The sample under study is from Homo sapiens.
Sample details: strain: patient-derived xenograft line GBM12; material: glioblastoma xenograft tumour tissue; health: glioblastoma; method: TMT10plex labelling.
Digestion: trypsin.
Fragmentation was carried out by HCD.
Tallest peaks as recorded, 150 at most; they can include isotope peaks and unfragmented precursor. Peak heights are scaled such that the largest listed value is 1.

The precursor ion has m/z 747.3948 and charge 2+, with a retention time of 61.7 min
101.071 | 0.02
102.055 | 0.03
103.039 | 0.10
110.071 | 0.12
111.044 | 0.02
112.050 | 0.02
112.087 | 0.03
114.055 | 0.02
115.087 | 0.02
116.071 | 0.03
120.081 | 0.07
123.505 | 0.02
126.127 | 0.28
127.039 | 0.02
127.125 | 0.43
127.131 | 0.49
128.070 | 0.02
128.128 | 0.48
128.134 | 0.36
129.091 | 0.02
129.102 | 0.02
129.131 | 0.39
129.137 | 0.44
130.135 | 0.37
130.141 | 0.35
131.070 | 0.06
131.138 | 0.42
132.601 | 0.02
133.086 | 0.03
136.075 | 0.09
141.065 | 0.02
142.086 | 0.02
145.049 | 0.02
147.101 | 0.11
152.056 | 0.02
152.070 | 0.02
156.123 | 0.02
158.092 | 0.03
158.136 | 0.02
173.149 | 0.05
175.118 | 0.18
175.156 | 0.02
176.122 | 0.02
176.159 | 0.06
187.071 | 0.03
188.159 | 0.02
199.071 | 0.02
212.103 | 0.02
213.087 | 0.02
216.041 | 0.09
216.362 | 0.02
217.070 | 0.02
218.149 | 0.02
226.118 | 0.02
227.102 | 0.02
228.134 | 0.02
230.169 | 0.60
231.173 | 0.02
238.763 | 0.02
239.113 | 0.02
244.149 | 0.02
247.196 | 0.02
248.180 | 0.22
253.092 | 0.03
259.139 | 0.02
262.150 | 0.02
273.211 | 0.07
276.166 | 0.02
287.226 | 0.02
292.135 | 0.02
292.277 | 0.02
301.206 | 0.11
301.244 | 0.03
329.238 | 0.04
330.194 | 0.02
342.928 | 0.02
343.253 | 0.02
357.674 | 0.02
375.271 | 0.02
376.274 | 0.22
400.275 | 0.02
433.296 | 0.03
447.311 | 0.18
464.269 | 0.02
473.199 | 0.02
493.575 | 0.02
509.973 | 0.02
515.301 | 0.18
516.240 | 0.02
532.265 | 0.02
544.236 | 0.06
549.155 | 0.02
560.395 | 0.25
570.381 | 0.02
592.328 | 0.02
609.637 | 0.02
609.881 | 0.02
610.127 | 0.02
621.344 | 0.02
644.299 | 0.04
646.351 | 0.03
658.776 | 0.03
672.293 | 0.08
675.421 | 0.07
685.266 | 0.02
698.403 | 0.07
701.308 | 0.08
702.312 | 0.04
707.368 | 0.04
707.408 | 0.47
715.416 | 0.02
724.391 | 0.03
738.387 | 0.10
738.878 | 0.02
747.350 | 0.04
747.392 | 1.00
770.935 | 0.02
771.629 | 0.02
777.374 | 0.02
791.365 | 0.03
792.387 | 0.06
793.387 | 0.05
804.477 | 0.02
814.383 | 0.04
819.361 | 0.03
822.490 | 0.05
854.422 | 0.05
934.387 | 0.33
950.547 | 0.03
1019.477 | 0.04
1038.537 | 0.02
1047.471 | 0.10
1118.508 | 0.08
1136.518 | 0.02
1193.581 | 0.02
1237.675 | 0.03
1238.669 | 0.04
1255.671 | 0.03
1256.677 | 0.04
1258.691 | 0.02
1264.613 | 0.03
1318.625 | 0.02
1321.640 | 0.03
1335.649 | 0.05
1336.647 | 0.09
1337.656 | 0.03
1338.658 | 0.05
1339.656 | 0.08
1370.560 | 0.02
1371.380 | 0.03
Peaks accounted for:
101.071,imm Q
120.081,imm F
126.127,tag reporter
127.125,tag reporter
127.131,tag reporter
128.128,tag reporter
128.134,tag reporter
129.131,tag reporter
129.137,tag reporter
130.135,tag reporter
130.141,tag reporter
131.138,tag reporter
136.075,imm Y
216.041,imm Y(ph)
230.169,whole tag
231.173,whole tag isotope
273.211,a1
301.206,b1
376.274,y1
447.311,y2
516.240,a2
544.236,b2
560.395,y3
644.299,a3
672.293,b3
675.421,y4
698.403,precursor-H3PO4++
738.387,precursor-H2O++
738.878,precursor-NH3++
747.392,precursor++
791.365,a4
804.477,y5-H2O
819.361,b4
822.490,y5
934.387,b5
950.547,y6
1019.477,a6
1047.471,b6
1118.508,b7
1193.581,y7
Candidates:
* (tmt)-AY(ph)QFDIAK(tmt)	near certain, 99%
Modifications: a TMT 6/10/11-plex tag on the N-terminus, phosphorylation on Y2 and a TMT 6/10/11-plex tag on K8
Elemental formula: C61[13C]8H107N12[15N]2O20P
Calculated monoisotopic mass: 1492.7733 Da
Mass error: +1.2 ppm
Intensity explained: 65%
Cleavages seen: 7 of 7
Protein match: Roundabout homolog 2 (ROBO2, Q9HCK4)
Position in protein: 1175-1182